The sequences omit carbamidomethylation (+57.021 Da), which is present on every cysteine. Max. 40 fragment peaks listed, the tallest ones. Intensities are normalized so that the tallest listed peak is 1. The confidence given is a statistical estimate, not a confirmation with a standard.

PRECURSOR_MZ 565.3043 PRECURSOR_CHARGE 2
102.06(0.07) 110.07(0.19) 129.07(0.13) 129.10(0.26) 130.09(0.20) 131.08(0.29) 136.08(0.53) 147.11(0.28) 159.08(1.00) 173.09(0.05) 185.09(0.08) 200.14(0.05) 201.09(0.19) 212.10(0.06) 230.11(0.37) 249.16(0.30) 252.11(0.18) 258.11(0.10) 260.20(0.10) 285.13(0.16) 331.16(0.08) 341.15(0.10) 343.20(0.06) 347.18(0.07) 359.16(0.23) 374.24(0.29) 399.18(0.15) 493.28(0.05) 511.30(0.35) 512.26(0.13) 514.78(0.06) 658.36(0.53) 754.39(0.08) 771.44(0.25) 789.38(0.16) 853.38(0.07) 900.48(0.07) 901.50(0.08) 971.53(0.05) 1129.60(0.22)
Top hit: TGAEIFHNLK
Match probability: 99%
Modifications: none; Precursor mass error: +1.1 ppm; Intensity explained: 82%; Backbone bonds with an ion: 9 of 9; Precursor neutral mass: 1128.594 Da
Peaks accounted for:
102.06 imm E
110.07 imm H
129.07 int GA
129.10 y1-18
130.09 y1-17
131.08 a2
147.11 y1
159.08 b2
173.09 int AE-28
201.09 int AE
212.10 b3-18
230.11 b3
252.11 int HN
258.11 int GAE
260.20 y2
285.13 int FH
331.16 a4
341.15 b4-18
359.16 b4
374.24 y3
399.18 int FHN
493.28 y4-18
511.30 y4
512.26 int IFHN
514.78 y9(2+)
658.36 y5
771.44 y6
853.38 b8-17
900.48 y7
971.53 y8
1129.60 p

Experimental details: Proteolysis: trypsin. Instrument = Q Exactive. The software merged each recognised isotope cluster into one peak at charge 1.